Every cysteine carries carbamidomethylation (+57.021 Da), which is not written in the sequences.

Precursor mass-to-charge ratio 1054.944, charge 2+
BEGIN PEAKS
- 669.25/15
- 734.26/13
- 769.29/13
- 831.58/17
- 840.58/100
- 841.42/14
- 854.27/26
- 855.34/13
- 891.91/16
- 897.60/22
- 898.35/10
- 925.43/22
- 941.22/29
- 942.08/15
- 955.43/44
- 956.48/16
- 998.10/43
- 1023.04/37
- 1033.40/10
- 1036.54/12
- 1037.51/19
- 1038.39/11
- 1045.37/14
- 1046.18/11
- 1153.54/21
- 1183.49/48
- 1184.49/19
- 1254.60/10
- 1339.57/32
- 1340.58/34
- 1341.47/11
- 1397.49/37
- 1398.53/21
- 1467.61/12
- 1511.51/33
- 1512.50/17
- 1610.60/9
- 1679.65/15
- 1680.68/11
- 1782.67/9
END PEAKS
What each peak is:
ion	m/z
y6	734.26
y7	897.60
y10	1340.58
y11	1397.49
y12	1511.51
y13	1610.60
y15	1782.67
y15++	891.91
y17++	998.10
b8	769.29
y10 isotope	1341.47
y11 isotope	1398.53
y12 isotope	1512.50
Candidate: NPDGDVNGPWCYTM[+15.9949]NPQK - probable, 90%
Modifications: oxidation on M14 | Elemental formula: C89H129N25O31S2 | Calculated monoisotopic mass: 2107.8728 Da | From protein: Plasminogen (PLG, P80010) | Taxon: Equus caballus

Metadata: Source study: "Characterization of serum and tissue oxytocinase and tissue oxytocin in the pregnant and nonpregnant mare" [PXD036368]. This one is from Equus caballus. Protease for the digest: trypsin. MS instrument: Orbitrap Fusion. The fragment scans are low resolution (about ±0.5 m/z).